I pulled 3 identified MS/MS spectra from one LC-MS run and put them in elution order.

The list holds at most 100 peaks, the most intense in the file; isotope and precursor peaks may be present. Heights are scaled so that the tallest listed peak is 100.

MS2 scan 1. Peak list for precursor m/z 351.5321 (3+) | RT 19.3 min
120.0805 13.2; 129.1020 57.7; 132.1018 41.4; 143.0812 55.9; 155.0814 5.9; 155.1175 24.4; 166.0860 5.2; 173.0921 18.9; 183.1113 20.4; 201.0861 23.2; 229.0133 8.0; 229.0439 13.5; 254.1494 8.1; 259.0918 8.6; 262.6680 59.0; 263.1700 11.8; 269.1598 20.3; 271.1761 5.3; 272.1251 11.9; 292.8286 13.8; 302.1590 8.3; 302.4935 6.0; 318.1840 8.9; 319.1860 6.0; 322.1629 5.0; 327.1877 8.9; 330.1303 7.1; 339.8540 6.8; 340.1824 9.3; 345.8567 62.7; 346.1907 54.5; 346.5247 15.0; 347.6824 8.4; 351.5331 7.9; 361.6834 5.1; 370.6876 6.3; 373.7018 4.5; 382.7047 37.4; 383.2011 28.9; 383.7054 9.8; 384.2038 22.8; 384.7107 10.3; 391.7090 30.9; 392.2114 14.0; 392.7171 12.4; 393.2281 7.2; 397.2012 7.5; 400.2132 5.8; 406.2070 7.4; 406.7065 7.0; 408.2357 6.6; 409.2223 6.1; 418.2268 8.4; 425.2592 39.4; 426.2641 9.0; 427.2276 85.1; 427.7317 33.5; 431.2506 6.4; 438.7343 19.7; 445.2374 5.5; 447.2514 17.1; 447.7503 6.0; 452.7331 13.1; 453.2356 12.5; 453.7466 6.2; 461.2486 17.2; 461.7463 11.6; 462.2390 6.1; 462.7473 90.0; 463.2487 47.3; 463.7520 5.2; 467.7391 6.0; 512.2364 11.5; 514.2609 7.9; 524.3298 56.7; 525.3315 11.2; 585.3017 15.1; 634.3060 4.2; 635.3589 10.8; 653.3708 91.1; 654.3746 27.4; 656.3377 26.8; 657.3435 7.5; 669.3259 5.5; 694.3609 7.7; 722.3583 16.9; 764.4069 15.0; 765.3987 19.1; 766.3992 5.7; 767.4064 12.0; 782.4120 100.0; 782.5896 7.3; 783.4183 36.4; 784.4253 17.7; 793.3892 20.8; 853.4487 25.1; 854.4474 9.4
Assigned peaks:
y1	132.1018
int AA	143.0812
int AE-CO	173.0921
b2-NH3	183.1113
int AE	201.0861
b3-NH3	254.1494
int EE	259.0918
y4++	262.6680
y4++ iso1	263.1700
y2	269.1598
b3	271.1761
int AAE	272.1251
y5-H2O++	318.1840
y5++	327.1877
int AEE	330.1303
prec-NH3+++	345.8567
prec-NH3+++ iso1	346.1907
prec-NH3+++ iso2	346.5247
prec+++	351.5331
y6-H2O++	382.7047
y6-NH3++	383.2011
y6-NH3++ iso1	383.7054
y6++	391.7090
y6++ iso1	392.2114
y6++ iso2	392.7171
b4	400.2132
y3-NH3	408.2357
y7-H2O++	418.2268
y3	425.2592
y3 iso1	426.2641
y7++	427.2276
y7++ iso1	427.7317
b8-NH3++	452.7331
b8-NH3++ iso1	453.2356
y8-H2O++	453.7466
b8++	461.2486
b8++ iso1	461.7463
y8++	462.7473
y8++ iso1	463.2487
y8++ iso2	463.7520
b5-NH3	512.2364
int EEVR	514.2609
y4	524.3298
y4 iso1	525.3315
y5-H2O	635.3589
y5	653.3708
y5 iso1	654.3746
y6-H2O	764.4069
b7-NH3	767.4064
y6	782.4120
y6 iso1	783.4183
y6 iso2	784.4253
y7	853.4487
y7 iso1	854.4474
Proposed peptide: KAAEEVRHL [99%]
Source protein: Acyl-CoA-binding protein (DBI, P07108)

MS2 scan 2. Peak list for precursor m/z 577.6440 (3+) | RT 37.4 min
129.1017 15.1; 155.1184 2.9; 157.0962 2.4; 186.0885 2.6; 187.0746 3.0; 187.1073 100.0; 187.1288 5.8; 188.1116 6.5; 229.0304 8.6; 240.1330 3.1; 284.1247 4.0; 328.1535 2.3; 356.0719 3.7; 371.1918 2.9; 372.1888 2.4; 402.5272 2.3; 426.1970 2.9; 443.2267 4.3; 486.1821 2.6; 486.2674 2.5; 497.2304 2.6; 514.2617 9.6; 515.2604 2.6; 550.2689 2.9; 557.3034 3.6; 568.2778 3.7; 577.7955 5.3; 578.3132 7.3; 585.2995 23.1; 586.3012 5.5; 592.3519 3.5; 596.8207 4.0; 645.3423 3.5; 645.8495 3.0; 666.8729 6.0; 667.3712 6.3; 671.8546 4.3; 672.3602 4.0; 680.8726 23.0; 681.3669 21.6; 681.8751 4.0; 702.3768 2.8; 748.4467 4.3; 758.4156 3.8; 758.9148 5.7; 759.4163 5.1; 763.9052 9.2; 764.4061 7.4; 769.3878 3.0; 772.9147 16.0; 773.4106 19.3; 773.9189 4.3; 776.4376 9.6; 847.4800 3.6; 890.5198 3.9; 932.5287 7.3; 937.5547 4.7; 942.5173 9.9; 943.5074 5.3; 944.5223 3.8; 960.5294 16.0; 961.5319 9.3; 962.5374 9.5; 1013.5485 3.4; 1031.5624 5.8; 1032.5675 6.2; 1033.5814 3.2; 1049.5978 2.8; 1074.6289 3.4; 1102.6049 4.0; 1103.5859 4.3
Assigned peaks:
int NA	186.0885
y2	187.1073
y2 iso1	188.1116
b2-H2O	240.1330
y4	371.1918
b3	372.1888
b4-NH3	426.1970
b4	443.2267
a5	486.2674
b5-NH3	497.2304
b5	514.2617
b5 iso1	515.2604
a6	557.3034
b6-NH3	568.2778
b6	585.2995
b6 iso1	586.3012
b12++	596.8207
b13++	645.3423
b13++ iso1	645.8495
b14-H2O++	671.8546
b14-H2O++ iso1	672.3602
b14++	680.8726
b16-H2O++	763.9052
b16-H2O++ iso1	764.4061
b8	769.3878
b16++	772.9147
b16++ iso1	773.4106
b16++ iso2	773.9189
y9-H2O	847.4800
y10-H2O	944.5223
y10	962.5374
y11-H2O	1031.5624
y11-H2O iso1	1032.5675
b11-H2O	1103.5859
Proposed peptide: KENAAAPSPVRAPAPSPA [99%]
Source protein: Paralemmin-1 (PALM, O75781)

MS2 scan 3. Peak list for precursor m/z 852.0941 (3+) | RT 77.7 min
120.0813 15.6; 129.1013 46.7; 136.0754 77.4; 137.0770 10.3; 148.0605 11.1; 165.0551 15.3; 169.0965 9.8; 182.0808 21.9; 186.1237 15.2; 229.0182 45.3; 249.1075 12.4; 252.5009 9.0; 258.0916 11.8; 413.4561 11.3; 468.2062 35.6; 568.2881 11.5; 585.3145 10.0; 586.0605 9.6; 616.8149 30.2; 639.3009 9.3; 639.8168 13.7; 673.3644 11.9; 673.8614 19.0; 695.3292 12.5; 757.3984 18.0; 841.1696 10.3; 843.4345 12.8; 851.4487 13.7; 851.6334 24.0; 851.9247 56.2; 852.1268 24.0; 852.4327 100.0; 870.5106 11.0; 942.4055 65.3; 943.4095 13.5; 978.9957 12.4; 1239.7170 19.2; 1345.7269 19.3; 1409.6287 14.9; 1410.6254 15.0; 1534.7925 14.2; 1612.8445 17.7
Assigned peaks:
immonium F	120.0813
y1	148.0605
y2	249.1075
int PPGTD	468.2062
b10++	568.2881
b11++	616.8149
b12++	673.3644
b12++ iso1	673.8614
b14++	757.3984
y9	942.4055
y9 iso1	943.4095
b12	1345.7269
b15	1612.8445
Proposed peptide: KLTRESGTDFPIPAVPPGTDPETE [90%]
Source protein: Septin-4 (SEPTIN4, O43236)

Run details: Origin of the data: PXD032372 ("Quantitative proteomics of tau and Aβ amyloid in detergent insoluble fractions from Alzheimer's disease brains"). The sample originates from Homo sapiens. Recorded for this sample: material: frontal cortex; clinical group: Alzheimer's disease. Digest: Lys-N. Recorded with HCD fragmentation (instrument: Orbitrap Eclipse).